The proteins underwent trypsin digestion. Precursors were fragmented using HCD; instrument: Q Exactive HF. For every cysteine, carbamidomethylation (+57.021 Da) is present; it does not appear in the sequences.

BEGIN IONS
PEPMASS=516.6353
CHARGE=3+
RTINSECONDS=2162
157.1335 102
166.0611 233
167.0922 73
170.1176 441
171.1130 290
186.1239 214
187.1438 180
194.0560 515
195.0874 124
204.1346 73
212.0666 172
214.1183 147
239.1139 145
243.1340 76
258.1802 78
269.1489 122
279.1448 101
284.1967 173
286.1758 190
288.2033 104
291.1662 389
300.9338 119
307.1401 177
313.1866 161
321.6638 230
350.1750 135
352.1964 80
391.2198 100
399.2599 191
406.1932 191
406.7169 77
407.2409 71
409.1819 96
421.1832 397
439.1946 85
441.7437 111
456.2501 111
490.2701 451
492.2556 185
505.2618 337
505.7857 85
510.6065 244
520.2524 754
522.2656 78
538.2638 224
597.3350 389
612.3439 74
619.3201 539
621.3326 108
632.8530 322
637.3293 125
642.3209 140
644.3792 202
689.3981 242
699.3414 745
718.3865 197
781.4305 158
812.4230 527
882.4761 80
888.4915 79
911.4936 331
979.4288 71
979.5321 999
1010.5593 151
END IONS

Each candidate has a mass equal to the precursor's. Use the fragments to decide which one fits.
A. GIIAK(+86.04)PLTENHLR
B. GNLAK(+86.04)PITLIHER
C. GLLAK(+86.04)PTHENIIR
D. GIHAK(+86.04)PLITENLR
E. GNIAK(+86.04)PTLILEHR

Option C, GLLAK(+86.04)PTHENIIR. Matched fragment ions of the b and y series: 10 for A, 0 for B, 13 for C, 3 for D and 0 for E.

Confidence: highly likely, 90%
Matched peaks: y(8) 979.53 | y(8)^2+ 490.27 | y(9)^2+ 597.34 | y(10)^2+ 632.85 | b(2) 171.11 | y(11)^2+ 689.40 | y(5) 644.38 | LAK(+86.04) internal 399.26 | b(3) 284.20 | y(6) 781.43 | y(7)^2+ 441.74 | y(2) 288.20 | y(6)^2+ 391.22 | y(7) 882.48